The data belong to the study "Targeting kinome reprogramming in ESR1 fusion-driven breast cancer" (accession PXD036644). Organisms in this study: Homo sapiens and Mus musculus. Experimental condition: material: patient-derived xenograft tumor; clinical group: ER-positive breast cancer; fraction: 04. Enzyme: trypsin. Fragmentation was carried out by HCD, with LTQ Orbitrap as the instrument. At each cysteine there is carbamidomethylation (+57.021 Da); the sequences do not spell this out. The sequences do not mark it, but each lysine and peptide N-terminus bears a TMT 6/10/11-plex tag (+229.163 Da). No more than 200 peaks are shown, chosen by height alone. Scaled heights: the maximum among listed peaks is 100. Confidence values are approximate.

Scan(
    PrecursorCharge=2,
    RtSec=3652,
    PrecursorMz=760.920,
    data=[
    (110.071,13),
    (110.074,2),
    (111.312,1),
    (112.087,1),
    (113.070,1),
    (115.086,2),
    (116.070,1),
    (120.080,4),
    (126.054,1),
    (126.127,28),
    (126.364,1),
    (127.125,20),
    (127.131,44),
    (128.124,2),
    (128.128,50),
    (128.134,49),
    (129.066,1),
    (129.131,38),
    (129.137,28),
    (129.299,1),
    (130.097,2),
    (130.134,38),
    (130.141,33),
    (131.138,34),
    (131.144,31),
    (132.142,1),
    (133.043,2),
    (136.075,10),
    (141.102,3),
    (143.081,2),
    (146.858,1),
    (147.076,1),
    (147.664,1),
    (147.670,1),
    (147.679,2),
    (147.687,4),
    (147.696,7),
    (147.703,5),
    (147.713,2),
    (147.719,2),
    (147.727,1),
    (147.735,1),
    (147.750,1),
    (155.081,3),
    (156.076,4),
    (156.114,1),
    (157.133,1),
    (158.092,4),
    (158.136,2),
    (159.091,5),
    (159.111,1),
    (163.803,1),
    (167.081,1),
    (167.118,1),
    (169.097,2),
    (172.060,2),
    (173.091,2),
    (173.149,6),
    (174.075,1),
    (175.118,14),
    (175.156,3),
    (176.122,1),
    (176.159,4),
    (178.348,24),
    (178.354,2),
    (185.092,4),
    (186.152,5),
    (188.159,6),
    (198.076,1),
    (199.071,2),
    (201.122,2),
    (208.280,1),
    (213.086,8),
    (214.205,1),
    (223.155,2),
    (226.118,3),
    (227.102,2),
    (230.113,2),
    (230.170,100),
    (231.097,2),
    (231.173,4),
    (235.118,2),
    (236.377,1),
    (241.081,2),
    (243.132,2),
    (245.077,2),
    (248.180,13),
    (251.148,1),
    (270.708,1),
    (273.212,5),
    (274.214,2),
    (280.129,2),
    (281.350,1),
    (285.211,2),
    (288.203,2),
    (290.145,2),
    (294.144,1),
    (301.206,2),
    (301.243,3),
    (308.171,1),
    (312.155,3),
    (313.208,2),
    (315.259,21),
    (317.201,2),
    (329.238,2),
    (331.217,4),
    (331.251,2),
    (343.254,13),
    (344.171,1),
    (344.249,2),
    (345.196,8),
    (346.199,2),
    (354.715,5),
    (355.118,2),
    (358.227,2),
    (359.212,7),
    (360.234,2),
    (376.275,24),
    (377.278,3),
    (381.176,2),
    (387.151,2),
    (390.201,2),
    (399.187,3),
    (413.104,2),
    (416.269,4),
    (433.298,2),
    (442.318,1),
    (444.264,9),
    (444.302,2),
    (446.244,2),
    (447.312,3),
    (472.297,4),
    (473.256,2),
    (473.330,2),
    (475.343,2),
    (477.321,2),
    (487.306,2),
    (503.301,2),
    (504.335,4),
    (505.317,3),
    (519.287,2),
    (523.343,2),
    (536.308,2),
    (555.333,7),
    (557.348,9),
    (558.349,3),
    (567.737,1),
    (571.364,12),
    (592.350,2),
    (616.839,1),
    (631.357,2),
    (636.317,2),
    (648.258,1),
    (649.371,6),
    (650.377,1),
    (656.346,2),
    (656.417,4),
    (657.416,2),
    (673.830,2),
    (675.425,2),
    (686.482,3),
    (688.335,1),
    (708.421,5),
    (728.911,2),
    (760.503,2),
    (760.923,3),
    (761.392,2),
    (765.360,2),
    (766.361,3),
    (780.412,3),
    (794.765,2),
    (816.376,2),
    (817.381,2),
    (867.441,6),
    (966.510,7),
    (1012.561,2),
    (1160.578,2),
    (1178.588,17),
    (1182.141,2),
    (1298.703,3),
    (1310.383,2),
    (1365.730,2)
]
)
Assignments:
230.170  whole tag
128.128  tag reporter
128.134  tag reporter
127.131  tag reporter
130.134  tag reporter
129.131  tag reporter
131.138  tag reporter
130.141  tag reporter
131.144  tag reporter
129.137  tag reporter
126.127  tag reporter
376.275  y1
315.259  a1
127.125  tag reporter
1178.588  y9
343.254  b1
555.333  b3
966.510  y7
649.371  y4
867.441  y6
231.173  whole tag+i
760.923  precursor(2+)
377.278  y1+i
780.412  y5
399.187  int(PDVS)
312.155  int(PDV)
505.317  y2
128.124  tag reporter
592.350  y3
487.306  y2-H2O
1160.578  y9-H2O
631.357  y4-H2O
650.377  y4+i
132.142  tag reporter+i
Peptide candidates:
1) IPDVSMGSEK 99%
Modified residues: only the fixed ones | Share of listed intensity explained: 60% | Bond coverage: 8 of 9 | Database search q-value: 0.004 | Protein match: Dual specificity testis-specific protein kinase 2 (TESK2, Q96S53) | Protein positions: 204-213 | Measured neutral mass: 1519.825 Da | Order not shown by the fragments: P2-D3